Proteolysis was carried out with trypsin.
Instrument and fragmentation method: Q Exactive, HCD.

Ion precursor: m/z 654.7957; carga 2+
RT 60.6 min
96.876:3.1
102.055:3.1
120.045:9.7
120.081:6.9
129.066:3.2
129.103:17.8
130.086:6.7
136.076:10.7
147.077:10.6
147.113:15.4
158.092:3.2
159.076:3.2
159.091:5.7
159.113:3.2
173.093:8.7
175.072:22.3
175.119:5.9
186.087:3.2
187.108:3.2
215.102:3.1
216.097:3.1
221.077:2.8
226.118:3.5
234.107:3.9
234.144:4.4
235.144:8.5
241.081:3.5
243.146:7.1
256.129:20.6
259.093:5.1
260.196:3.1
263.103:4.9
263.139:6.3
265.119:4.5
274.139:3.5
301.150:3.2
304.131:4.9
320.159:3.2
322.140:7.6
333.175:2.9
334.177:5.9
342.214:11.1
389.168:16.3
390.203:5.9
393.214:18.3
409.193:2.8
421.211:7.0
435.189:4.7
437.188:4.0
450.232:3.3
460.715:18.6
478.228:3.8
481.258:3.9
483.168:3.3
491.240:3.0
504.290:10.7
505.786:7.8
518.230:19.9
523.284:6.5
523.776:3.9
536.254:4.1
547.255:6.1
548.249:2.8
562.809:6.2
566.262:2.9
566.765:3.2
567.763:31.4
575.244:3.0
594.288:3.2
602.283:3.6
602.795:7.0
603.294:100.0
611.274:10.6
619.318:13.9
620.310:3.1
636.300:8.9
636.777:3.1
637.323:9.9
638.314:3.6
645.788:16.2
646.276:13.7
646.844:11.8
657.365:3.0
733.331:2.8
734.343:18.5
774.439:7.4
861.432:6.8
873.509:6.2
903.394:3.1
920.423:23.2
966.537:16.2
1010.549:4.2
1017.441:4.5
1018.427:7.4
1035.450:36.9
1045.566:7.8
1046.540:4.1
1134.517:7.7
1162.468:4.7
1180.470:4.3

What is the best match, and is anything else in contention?
SSVDWDDRNSK [almost certain]

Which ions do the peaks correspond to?
1035.450 = y8; 567.763 = y9^2; 920.423 = y7; 175.072 = b2; 256.129 = b3-18; 518.230 = y8^2; 460.715 = y7^2; 734.343 = y6; 129.103 = y1-18; 389.168 = b4; 645.788 = precursor-18^2; 147.113 = y1; 619.318 = y5; 646.276 = precursor-17^2; 504.290 = y4; 611.274 = y10^2; 147.077 = a2; 1134.517 = y9; 1018.427 = y8-17; 130.086 = y1-17; 547.255 = a5; 159.091 = imm W; 1162.468 = b10; 1017.441 = y8-18; 234.144 = y2; 274.139 = b3; 187.108 = int(SV); 159.113 = int(SV-28); 215.102 = int(VD); 903.394 = y7-17; 575.244 = b5

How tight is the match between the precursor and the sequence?
Error in ppm: +2.0 (calculated m/z 654.7944).

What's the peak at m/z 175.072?
You are looking at b2 at m/z 175.072, which corresponds to the first 2 residues (SS), charge 1+.